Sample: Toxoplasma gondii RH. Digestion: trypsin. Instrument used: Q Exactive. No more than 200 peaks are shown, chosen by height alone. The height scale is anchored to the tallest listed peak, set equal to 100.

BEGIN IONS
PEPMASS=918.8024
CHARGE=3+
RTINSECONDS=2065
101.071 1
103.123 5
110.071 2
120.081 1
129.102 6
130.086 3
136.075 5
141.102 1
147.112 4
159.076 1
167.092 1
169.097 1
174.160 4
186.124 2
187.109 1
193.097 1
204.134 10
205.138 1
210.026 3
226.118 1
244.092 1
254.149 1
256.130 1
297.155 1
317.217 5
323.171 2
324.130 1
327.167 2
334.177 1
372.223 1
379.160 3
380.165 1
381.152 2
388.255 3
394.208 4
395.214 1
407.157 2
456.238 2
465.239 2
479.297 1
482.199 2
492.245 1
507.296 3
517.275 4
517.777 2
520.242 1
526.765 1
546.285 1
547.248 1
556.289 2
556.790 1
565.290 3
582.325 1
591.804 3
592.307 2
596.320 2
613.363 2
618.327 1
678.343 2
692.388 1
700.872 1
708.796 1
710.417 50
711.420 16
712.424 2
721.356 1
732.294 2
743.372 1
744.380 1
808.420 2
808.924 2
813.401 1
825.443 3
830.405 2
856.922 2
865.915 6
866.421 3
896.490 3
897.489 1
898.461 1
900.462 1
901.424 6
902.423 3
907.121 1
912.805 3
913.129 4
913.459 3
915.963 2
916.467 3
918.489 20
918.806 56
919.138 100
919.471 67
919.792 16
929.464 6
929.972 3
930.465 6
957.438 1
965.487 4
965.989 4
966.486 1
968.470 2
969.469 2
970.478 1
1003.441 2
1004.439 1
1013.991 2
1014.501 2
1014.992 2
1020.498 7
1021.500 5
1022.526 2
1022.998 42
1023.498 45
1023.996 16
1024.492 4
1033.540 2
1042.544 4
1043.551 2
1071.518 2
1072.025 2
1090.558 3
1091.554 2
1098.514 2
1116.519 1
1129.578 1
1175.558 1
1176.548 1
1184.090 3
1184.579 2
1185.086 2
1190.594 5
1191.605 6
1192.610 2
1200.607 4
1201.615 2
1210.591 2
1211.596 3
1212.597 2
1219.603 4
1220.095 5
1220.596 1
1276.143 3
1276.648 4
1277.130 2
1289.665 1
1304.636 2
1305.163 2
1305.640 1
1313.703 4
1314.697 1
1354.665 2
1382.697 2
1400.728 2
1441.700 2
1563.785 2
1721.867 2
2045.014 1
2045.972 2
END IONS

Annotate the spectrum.
919.138 precursor(3+) isotope, 919.471 precursor(3+) 2nd isotope, 918.806 precursor(3+), 710.417 y7, 1023.498 b20(2+) isotope, 1022.998 b20(2+), 711.420 y7 isotope, 1023.996 b20(2+) 2nd isotope, 204.134 y2, 1191.605 y12, 129.102 y1-18, 929.464 b9, 930.465 b9 isotope, 1220.095 b24(2+) isotope, 317.217 y3, 136.075 immonium Y, 394.208 PPQA internal, 1219.603 b24(2+), 147.112 y1, 517.275 y10(2+), 965.989 b19(2+) isotope, 1024.492 b20(2+) 3rd isotope, 1276.648 b25(2+) isotope, 1200.607 b12, 965.487 b19(2+), 1313.703 b13, 1042.544 b10, 388.255 y4, 825.443 y8, 1090.558 y11, 896.490 y9, 591.804 b12-18(2+), 1184.090 b23(2+), 565.290 b11(2+), 912.805 precursor-18(3+), 130.086 y1-17, 1276.143 b25(2+), 186.124 y2-18, 110.071 immonium H, 1072.025 b21(2+) isotope, 1210.591 b24-18(2+), 856.922 y17(2+), 596.320 y12(2+), 1013.991 b20-18(2+), 1014.501 b20-18(2+) isotope, 808.420 y8-17, 1721.867 b17, 1441.700 y14, 323.171 PPQ internal, 1192.610 y12 isotope, 381.152 GHAD internal, 830.405 b8, 456.238 b9-18(2+), 1400.728 b14, 712.424 y7 2nd isotope, 1071.518 b21(2+), 1382.697 b14-18, 613.363 y6, 556.289 b11-18(2+), 1563.785 b15, 465.239 b9(2+), 1354.665 y13, 1043.551 b10 isotope, 1033.540 y10, 1201.615 b12 isotope, 517.777 y10(2+) isotope, 1091.554 y11 isotope, 592.307 b12-18(2+) isotope, 1304.636 b26(2+), 2045.014 b20, 721.356 y14(2+), 743.372 b7, 966.486 b19(2+) 2nd isotope, 1175.558 b23-17(2+), 1220.596 b24(2+) 2nd isotope, 324.130 HAD internal, 1314.697 b13 isotope, 226.118 PQ internal, 813.401 y16(2+), 1129.578 b11, 187.109 y2-17, 297.155 PQA internal, 897.489 y9 isotope, 556.790 b11-18(2+) isotope, 744.380 b7 isotope, 700.872 b14(2+), 205.138 y2 isotope, 395.214 PPQA internal isotope, 159.076 SA internal, 101.071 immonium Q

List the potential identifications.
GRLESAESVISALSYTGHADPPQALGK (secure, 99%)

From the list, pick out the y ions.
y1, y2, y3, y4, y6, y7, y8, y9, y10, y11, y12, y13, y14, y16 and y17.

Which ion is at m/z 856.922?
The ion observed at m/z 856.922 is y17(2+). It represents the last 17 residues (SALSYTGHADPPQALGK), charge 2+.